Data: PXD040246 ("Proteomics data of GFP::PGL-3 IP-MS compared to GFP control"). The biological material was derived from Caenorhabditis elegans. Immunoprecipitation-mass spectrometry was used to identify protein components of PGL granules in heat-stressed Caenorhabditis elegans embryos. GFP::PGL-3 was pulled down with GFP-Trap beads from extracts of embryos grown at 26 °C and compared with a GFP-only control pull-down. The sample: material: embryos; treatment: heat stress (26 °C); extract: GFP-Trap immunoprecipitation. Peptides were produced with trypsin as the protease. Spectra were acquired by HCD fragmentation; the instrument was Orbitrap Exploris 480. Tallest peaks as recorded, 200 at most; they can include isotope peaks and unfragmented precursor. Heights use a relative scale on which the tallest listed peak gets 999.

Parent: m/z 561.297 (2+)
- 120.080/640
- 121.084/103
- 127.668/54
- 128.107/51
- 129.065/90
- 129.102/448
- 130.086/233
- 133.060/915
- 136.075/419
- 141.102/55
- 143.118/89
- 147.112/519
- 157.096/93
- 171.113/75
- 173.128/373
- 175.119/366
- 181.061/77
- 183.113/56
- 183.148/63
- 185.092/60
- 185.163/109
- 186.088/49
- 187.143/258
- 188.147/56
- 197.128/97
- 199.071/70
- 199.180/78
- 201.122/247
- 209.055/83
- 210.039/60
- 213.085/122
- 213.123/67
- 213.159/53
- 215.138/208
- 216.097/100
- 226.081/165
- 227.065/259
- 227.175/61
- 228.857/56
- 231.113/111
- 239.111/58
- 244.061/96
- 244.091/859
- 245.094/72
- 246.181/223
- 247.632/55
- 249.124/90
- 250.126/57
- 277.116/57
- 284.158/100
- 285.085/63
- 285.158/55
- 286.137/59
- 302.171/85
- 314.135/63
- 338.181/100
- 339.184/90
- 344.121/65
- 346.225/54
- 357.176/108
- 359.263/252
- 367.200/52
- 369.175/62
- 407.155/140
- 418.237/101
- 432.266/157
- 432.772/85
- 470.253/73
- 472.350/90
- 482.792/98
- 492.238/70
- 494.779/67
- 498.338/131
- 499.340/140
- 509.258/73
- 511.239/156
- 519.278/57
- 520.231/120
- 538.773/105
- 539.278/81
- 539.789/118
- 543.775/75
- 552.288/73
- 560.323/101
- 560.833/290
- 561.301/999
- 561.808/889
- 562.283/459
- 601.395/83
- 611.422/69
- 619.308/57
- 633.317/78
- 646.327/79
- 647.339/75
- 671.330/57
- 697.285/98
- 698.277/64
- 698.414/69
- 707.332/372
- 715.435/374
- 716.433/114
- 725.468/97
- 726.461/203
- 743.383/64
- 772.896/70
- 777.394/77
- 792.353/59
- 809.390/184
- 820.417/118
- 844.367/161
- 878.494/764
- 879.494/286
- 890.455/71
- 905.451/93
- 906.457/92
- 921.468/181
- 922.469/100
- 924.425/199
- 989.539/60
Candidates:
  DQYNEILVK	confident, 99%
Modifications: none
Elemental formula: C50H80N12O17
Cleavages seen: 7 of 8
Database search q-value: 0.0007
From protein: Exocyst complex component 6 (sec-15, Q18286)
Residues: 443-451
Protein's organism: Caenorhabditis elegans
Order taken from the database: D1-Q2
Identified fragments: y1-H2O (129.10); y1-NH3 (130.09); imm(Y) (136.08); y1 (147.11); a2 (216.10); b2-H2O (226.08); b2-NH3 (227.07); b2 (244.09); b2 isotope (245.09); y2 (246.18); int NEI (357.18); y3 (359.26); b3 (407.16); y4 (472.35); y8-H2O^2 (494.78); p-H2O^2 (552.29); y5 (601.40); y6-NH3 (698.41); y6 (715.44); y6 isotope (716.43); y7 (878.49); y7 isotope (879.49); y8-NH3 (989.54)